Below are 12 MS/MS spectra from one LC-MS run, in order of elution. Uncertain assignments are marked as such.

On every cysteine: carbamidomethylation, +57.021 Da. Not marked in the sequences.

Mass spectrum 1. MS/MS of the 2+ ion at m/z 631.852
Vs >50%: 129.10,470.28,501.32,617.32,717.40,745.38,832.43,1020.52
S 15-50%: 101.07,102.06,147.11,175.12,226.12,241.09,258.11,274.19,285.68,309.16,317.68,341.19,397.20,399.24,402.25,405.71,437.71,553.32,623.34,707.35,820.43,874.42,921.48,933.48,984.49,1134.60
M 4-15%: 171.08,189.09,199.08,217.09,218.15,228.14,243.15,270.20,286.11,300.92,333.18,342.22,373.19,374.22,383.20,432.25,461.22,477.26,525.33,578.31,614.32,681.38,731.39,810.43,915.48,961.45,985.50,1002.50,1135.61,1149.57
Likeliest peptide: KNVTIETGAMAK, highly likely, 90%
Modified residues: none
Peak labels:
imm(E) 102.06
y1-H2O 129.10
y1 147.11
y2 218.15
b2-NH3 226.12
b2 243.15
b3 342.22
y5 477.26
y6 578.31
p-NH3²⁺ 623.34
y7 707.35
y8 820.43
y9 921.48
y11 1134.60
Probable co-eluting peptide: RLEAM(+15.99)QESTDSEVQVR, 3+, precursor 631.98. Ions: y1 175.12, b2 270.20, y2 274.19, b3 399.24, y3 402.25, b4 470.28, y4 501.32, b5 617.32, y6 717.40, b6 745.38, y7 832.43, b7 874.42, y8 933.48, b8 961.45

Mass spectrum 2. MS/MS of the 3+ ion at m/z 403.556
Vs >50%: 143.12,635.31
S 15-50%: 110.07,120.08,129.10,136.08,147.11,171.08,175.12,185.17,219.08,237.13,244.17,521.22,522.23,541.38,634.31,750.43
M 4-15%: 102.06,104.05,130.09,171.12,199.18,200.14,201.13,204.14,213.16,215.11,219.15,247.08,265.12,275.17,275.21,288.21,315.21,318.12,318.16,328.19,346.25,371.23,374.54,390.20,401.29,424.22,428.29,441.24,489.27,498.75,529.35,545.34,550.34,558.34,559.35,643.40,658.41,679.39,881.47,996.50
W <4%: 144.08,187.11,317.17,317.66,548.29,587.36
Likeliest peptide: IVMDEAKGFAK, more likely than not, 75%; alternatively IVDMEAKGFAK, less likely, 25%
Peak labels, taking the likeliest candidate:
imm(E) 102.06
imm(M) 104.05
imm(F) 120.08
y1-H2O 129.10
y1-NH3 130.09
y1 147.11
a2 185.17
y2-H2O 200.14
y2-NH3 201.13
b2 213.16
y9²⁺ 498.75
y10²⁺ 548.29
y5 550.34
y7 750.43
y9 996.50

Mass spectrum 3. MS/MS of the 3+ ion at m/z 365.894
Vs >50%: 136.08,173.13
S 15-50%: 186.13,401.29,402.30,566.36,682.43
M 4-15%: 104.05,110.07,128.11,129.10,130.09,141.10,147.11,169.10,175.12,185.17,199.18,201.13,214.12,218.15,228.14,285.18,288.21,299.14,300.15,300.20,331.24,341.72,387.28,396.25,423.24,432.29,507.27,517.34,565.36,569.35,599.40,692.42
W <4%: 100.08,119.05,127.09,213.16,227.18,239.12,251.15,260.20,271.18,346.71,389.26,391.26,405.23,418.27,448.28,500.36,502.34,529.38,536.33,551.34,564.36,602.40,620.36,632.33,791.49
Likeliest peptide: SLNVIHTALK, almost certain, 99%
Modified residues: none
Peak labels:
imm(H) 110.07
y1-H2O 129.10
y1-NH3 130.09
y1 147.11
a2 173.13
b2 201.13
y2 260.20
y5²⁺ 285.18
y3 331.24
y6²⁺ 341.72
y7²⁺ 391.26
internal IHTA 423.24
y4 432.29
y8²⁺ 448.28
y5-H2O 551.34
y5 569.35
y6 682.43

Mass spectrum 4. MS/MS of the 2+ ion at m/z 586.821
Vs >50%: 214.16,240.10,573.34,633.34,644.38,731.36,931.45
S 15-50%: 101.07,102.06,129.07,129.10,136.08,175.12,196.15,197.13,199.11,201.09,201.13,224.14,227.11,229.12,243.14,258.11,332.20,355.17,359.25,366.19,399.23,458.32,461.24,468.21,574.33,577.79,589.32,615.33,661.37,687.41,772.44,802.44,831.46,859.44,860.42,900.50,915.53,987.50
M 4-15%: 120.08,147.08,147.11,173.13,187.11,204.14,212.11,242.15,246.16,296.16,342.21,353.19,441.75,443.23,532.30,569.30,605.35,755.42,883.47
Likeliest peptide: EQLDIIEQGK, almost certain, 99%
Modified residues: none
Peak labels:
imm(Q) 101.07
a1 102.06
y1-H2O 129.10
y1 147.11
y2-NH3 187.11
y2 204.14
b2-H2O 240.10
b2 258.11
y3 332.20
b3-H2O 353.19
y4-H2O 443.23
y4 461.24
b4-H2O 468.21
y5 574.33
y6 687.41
y7 802.44
y8 915.53
Probable co-eluting peptide: FRDLTPEQQADVIAR, 3+, precursor 586.98. Ions: y1 175.12, y2 246.16, y3 359.25, y4 458.32, b4 532.30, y5 573.34, b5 633.34, y6 644.38, y7 772.44, b7 859.44, y8 900.50, b8 987.50

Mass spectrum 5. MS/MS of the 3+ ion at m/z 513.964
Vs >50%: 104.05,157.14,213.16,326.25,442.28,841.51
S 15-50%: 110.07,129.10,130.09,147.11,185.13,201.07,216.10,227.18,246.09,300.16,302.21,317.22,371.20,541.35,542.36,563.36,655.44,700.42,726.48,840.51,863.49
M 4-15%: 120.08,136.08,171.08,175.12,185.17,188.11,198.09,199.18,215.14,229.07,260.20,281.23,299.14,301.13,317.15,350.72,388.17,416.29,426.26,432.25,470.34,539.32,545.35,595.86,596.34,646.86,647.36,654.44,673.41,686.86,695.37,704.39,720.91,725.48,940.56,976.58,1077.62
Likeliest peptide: VSYHLNIENPLIK, highly likely, 90%
Modified residues: none
Peak labels:
imm(H) 110.07
y1-H2O 129.10
y1-NH3 130.09
imm(Y) 136.08
y1 147.11
y2 260.20
y4 470.34
y10²⁺ 595.86
y12²⁺ 720.91
y8 940.56
Probable co-eluting peptide: AIDALVPIGR, 2+, precursor 512.82. Ions: y1 175.12, b2 185.13, b3 300.16, b4 371.20, y4 442.28, y5 541.35, y6 654.44, y7 725.48, y8 840.51

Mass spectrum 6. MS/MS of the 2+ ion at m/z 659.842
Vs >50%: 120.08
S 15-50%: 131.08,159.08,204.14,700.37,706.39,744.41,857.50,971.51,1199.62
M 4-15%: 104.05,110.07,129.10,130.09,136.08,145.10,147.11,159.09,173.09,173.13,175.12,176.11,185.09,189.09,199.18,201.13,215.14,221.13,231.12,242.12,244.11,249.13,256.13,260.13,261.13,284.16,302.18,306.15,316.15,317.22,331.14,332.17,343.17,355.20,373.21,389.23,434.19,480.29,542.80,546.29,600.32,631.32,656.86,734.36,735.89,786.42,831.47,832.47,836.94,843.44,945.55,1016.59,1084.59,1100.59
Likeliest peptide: MSGWLINDVQR, highly likely, 90%
Modified residues: none
Peak labels:
imm(M) 104.05
imm(W) 159.09
y5 631.32
y6 744.41
y7 857.50
y9 1100.59

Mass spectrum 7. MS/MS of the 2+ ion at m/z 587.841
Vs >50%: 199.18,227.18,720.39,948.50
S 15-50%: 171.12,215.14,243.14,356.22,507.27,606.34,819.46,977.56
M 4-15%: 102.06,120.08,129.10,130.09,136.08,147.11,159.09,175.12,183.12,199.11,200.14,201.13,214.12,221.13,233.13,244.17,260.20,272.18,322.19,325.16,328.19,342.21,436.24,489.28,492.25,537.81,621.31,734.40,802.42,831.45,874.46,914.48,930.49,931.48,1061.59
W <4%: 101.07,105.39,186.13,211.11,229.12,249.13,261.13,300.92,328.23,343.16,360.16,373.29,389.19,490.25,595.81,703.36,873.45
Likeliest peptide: LLEVNVANFR, almost certain, 99%
Modified residues: none
Peak labels:
imm(E) 102.06
imm(F) 120.08
internal VA 171.12
y1 175.12
internal VN-CO 186.13
a2 199.18
internal EV-CO 201.13
internal EV-H2O 211.11
internal VN 214.12
internal LE-CO 215.14
b2 227.18
internal EV 229.12
internal LE 243.14
y2 322.19
internal EVN-H2O 325.16
a3 328.23
internal LEV 342.21
internal EVN 343.16
b3 356.22
y3 436.24
y4-NH3 490.25
y4 507.27
y5 606.34
y6-NH3 703.36
y6 720.39
y7 819.46
y8-H2O 930.49
y8-NH3 931.48
y8 948.50
y9 1061.59

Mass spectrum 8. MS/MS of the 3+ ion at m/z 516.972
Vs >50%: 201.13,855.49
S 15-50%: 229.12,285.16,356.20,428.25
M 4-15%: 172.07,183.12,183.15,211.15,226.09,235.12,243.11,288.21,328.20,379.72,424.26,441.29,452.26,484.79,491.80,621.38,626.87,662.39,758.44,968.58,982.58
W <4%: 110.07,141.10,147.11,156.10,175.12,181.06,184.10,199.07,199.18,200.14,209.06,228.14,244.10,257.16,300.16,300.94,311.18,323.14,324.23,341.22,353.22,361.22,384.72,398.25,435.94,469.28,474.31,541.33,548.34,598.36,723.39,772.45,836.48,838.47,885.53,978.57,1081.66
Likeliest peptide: ENPLIPLDFHLIK, highly likely, 90%
Modified residues: none
Peak labels:
imm(H) 110.07
y1 147.11
b2-H2O 226.09
b2 244.10
b3-H2O 323.14
y11³⁺ 435.94
y8²⁺ 491.80
y9²⁺ 548.34
y6 772.45
y7 885.53
y8 982.58
Probable co-eluting peptide: DLAGNLLPHFISVR, 3+, precursor 517.97. Ions: y1 175.12, b2 229.12, b3 300.16, y3 361.22, y4 474.31, y5 621.38, y6 758.44, y7 855.49, y8 968.58, y9 1081.66

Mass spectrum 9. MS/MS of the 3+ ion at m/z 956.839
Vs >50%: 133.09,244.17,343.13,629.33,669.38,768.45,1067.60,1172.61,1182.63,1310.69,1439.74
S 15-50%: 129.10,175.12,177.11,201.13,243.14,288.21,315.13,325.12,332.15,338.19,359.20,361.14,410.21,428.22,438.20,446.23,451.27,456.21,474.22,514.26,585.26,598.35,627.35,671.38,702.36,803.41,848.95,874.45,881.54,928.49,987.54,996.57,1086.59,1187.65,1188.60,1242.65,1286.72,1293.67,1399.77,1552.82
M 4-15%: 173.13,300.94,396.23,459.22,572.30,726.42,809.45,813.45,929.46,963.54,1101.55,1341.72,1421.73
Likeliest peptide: RPVMSDIRESGSIEQDADIVAFLYR selected as M+1, highly likely, 85%
Modified residues: none
Peak labels:
y1 175.12
internal QDA 315.13
y2 338.19
internal ESGS 361.14
y3 451.27
y4 598.35
y5 669.38
y6 768.45
y7 881.54
y8 996.57
y9 1067.60
y10 1182.63
y11-NH3 1293.67
y11 1310.69
y12-H2O 1421.73
y12 1439.74
y13 1552.82
Probable co-eluting peptide: LGDEVIVTVIATGIDNQR, 2+, precursor 957.03. Ions: b5 514.26, b6 627.35, y6 702.36, b7 726.42, y7 803.41, y8 874.45, y9 987.54, y11 1187.65, y12 1286.72

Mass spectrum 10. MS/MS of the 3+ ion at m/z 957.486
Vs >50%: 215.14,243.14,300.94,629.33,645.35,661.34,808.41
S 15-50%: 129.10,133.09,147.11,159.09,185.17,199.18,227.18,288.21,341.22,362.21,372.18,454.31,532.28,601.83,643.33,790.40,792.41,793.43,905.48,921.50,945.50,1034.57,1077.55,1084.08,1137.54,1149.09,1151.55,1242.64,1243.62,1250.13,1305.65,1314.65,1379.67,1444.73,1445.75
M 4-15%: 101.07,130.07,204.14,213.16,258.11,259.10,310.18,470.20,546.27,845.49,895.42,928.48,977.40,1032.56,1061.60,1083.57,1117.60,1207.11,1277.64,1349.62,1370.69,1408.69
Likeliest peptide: IEESDMYLRPDLTSWLIFPW(+15.99)GTGK, highly likely, 90%; alternatively IEESDMYLRPDLTSWLIFP(+15.99)WGTGK, less likely, 10%
Modified residues: oxidation on W20
Peak labels, taking the likeliest candidate:
y1-H2O 129.10
y1 147.11
imm(W) 159.09
internal LI-CO 199.18
y2 204.14
a2 215.14
internal LI 227.18
b2 243.14
internal EE 259.10
y4 362.21
b3 372.18
y5-H2O 546.27
y10-H2O²⁺ 601.83
y6-H2O 643.33
y11-H2O²⁺ 645.35
y6 661.34
y7-H2O 790.40
y7 808.41
y8 921.50
y16²⁺ 945.50
y9 1034.57
y18²⁺ 1083.57
y18²⁺ isotope 1084.08
b9 1137.54
y19²⁺ 1149.09
y21²⁺ 1250.13
y22-H2O²⁺ 1305.65
y22²⁺ 1314.65
b11 1349.62
y23-NH3²⁺ 1370.69

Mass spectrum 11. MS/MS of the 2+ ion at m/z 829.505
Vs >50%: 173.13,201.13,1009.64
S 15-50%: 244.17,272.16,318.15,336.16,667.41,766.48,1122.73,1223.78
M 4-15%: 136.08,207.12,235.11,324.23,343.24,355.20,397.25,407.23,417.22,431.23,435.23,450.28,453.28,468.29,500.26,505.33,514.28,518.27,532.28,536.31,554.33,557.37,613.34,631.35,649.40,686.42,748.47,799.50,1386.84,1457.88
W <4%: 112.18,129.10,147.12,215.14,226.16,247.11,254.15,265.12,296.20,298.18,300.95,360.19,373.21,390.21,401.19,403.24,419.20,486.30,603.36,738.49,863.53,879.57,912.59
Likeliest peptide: TVAYTLPLLETIVPK, almost certain, 99%
Modified residues: none
Peak labels:
y1-H2O 129.10
imm(Y) 136.08
y1 147.12
a2 173.13
b2 201.13
internal AY-CO 207.12
internal TL 215.14
y2-H2O 226.16
internal AY 235.11
y2 244.17
internal YT-H2O 247.11
b3-H2O 254.15
internal YT 265.12
b3 272.16
internal AYT-H2O 318.15
internal LPL 324.23
internal AYT 336.16
y3 343.24
a4 407.23
b4-H2O 417.22
b4 435.23
internal PLLE 453.28
y9²⁺ 505.33
b5-H2O 518.27
internal PLLET 554.33
y5 557.37
b6-H2O 631.35
internal PLLETI 667.41
y6 686.42
y7 799.50
y8 912.59
y9 1009.64
y10 1122.73
y11 1223.78
y12 1386.84
y13 1457.88

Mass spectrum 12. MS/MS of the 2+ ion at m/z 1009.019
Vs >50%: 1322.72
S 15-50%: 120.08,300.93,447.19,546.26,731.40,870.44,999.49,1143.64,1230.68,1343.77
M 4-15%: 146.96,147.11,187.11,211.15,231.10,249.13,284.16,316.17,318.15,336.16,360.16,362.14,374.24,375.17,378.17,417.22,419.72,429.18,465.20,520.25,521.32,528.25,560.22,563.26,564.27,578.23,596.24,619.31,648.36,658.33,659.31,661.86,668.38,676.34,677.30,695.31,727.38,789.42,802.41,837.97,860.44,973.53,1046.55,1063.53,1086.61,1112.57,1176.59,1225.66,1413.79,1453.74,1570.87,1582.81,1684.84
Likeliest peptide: VSFTEMPLIESDFFNIK, almost certain, 99%
Modified residues: none
Peak labels:
imm(F) 120.08
y1 147.11
b2 187.11
internal PL 211.15
internal TE 231.10
internal FT 249.13
b3-H2O 316.17
internal SFT-H2O 318.15
internal SFT 336.16
internal FTE-H2O 360.16
internal TEM 362.14
y3 374.24
internal FTE 378.17
b4-H2O 417.22
internal SFTE 465.20
y4 521.32
b5-H2O 546.26
b5 564.27
y11²⁺ 661.86
y5 668.38
b6-H2O 677.30
b6 695.31
y12²⁺ 727.38
y7 870.44
y8 999.49
y9 1112.57
y10 1225.66
y11 1322.72
y12 1453.74
y13 1582.81

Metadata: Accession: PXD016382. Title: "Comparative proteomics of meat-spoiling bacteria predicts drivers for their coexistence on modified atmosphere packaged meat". Experimental condition: material: bacterial cells; medium: meat simulation medium; time: exponential growth phase. The digest was prepared with trypsin. Setup: Q Exactive HF-X, HCD.